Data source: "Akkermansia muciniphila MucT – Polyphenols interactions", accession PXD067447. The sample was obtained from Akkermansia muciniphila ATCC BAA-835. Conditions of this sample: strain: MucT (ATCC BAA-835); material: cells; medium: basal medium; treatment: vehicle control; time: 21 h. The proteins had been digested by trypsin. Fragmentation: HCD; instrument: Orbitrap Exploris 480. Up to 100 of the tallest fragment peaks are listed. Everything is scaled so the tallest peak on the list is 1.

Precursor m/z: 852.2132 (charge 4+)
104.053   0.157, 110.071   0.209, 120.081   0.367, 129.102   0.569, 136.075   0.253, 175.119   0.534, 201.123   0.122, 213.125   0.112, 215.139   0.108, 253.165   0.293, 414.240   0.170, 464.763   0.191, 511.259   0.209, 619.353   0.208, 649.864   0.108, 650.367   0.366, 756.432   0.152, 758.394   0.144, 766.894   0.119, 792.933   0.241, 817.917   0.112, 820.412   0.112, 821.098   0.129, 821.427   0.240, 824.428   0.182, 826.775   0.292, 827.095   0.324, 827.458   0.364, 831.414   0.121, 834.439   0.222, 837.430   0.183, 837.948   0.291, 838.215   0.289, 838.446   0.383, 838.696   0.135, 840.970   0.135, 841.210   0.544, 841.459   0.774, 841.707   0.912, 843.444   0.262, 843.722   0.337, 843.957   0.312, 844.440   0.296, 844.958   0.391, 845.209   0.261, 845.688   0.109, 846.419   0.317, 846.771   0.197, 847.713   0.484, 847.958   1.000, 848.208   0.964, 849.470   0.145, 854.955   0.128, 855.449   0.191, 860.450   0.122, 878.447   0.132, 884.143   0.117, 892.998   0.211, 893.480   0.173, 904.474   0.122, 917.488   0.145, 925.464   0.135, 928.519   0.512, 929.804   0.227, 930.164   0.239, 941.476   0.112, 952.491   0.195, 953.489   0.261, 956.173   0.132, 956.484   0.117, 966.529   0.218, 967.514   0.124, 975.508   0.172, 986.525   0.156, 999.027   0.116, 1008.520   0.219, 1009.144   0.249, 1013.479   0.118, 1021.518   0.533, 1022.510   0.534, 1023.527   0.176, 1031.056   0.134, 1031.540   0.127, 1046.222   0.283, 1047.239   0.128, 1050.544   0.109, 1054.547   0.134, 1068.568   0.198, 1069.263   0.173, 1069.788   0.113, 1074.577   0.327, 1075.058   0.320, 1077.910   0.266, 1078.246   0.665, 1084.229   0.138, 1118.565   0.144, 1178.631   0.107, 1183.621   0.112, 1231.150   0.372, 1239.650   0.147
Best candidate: LRITGSQATPCISEFSLFRQPAGAVRPSIFR (confidence 90%)
Molecular formula: C152H245N45O42S
Precursor mass error: +2.9 ppm
Share of listed intensity explained: 42%
Backbone bonds with an ion: 12 of 30
Fragment annotation:
175.119 y1
619.353 y5
649.864 y12++
650.367 y17+++
1239.650 y22++
826.775 y22+++
860.450 y23+++
884.143 y24+++
1008.520 y28+++
1046.222 y29+++
756.432 b7
827.458 b8
414.240 b8++
928.519 b9
464.763 b9++
846.419 b16++
1054.547 b19++
1118.565 b20++
1231.150 b23++
821.098 b23+++
1077.910 b30+++
792.933 y14-NH3++
849.470 y15-NH3++
892.998 y16-NH3++
966.529 y17-NH3++
1031.056 y18-NH3++
1074.577 y19-NH3++
253.165 b2-NH3
837.430 b16-H2O++
967.514 b18-H2O++
847.713 precursor-H2O++++
847.958 precursor-NH3++++
120.081 immonium F
821.427 b23+++ isotope
848.208 precursor-NH3++++ isotope
1078.246 b30+++ isotope